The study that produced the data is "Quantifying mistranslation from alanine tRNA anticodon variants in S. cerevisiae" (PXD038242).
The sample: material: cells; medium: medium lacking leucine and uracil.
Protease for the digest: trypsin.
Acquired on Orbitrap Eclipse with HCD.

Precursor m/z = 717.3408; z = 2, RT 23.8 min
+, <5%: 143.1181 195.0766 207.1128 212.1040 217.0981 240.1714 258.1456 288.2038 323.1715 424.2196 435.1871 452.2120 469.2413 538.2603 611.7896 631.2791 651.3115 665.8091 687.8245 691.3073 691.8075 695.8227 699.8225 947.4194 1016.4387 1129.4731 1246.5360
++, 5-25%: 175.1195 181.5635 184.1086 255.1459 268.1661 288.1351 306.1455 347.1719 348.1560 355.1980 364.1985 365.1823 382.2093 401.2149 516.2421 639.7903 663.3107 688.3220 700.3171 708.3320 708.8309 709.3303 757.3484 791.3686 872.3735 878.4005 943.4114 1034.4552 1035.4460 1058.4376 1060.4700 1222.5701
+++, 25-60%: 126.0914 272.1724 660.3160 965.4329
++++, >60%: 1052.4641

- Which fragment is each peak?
  y1 +R = 175.1195 | y2 +P = 272.1724 | y3 +E = 401.2149 | y4 +D = 516.2421 | y5 +F = 663.3107 | y6 +Q = 791.3686 | y7 +S = 878.4005 | y8 +S = 965.4329 | y9 +S = 1052.4641 | y10 +K(ac) = 1222.5701 | y10^2+ = 611.7896 | y11^2+ +P = 660.3160 | b2 +NP = 212.1040 | b3 +K(ac) = 382.2093 | b4 +S = 469.2413 | y2-NH3 = 255.1459 | y8-H2O = 947.4194 | y9-H2O = 1034.4552 | y9-NH3 = 1035.4460 | y11-H2O^2+ = 651.3115 | b2-NH3 = 195.0766 | b3-H2O = 364.1985 | b3-NH3 = 365.1823 | b4-NH3 = 452.2120 | b5-H2O = 538.2603 | b9-NH3 = 1016.4387 | a2 = 184.1086 | prec-H2O^2+ = 708.3320 | prec-NH3^2+ = 708.8309 | int(PK(ac)-CO) = 240.1714 | int(K(ac)S) = 258.1456 | int(PK(ac)) = 268.1661 | int(PK(ac)S) = 355.1980 | imm(K(ac)-NH3) = 126.0914 | imm(K(ac)) = 143.1181 | prec-NH3^2+ M+1 = 709.3303

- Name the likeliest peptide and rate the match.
  NPK(ac)SSSQFDEPR - 0.99

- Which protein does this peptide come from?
  Inositol hexakisphosphate and diphosphoinositol-pentakisphosphate kinase (VIP1, Q06685), residues 913 to 924.

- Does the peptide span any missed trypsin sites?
  The peptide contains none.

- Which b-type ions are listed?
  b2, b3 and b4.

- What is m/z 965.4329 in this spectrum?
  Ion y8 is the peak at m/z 965.4329: the last 8 residues (SSQFDEPR), charge 1+.